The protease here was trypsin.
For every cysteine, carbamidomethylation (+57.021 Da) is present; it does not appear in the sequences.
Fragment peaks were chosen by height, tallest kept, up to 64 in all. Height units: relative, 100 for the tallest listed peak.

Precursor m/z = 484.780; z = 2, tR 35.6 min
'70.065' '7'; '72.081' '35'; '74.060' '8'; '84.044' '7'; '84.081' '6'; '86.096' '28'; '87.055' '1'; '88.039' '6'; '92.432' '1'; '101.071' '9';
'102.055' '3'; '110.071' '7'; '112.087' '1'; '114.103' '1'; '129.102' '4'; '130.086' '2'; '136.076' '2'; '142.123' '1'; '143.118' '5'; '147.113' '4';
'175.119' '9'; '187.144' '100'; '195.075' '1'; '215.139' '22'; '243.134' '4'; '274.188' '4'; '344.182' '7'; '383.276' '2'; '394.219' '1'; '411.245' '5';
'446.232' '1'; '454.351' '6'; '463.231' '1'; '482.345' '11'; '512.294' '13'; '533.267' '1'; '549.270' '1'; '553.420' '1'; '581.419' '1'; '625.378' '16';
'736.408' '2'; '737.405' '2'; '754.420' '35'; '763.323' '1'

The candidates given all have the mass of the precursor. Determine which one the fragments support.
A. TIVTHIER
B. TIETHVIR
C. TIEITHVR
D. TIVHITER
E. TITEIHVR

Option C: TIEITHVR. Matching the b and y ions to the spectrum gives 3 for A, 5 for B, 8 for C, 3 for D and 5 for E.

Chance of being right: 0.99
Labelled peaks:
175.12 y1
274.19 y2
411.25 y3
512.29 y4
625.38 y5
754.42 y6
215.14 b2
344.18 b3
394.22 y3-17
736.41 y6-18
74.06 a1
187.14 a2
243.13 internal-IE
72.08 imm V
84.04 imm E-18
86.10 imm L/I
102.06 imm E
110.07 imm H
112.09 imm R-17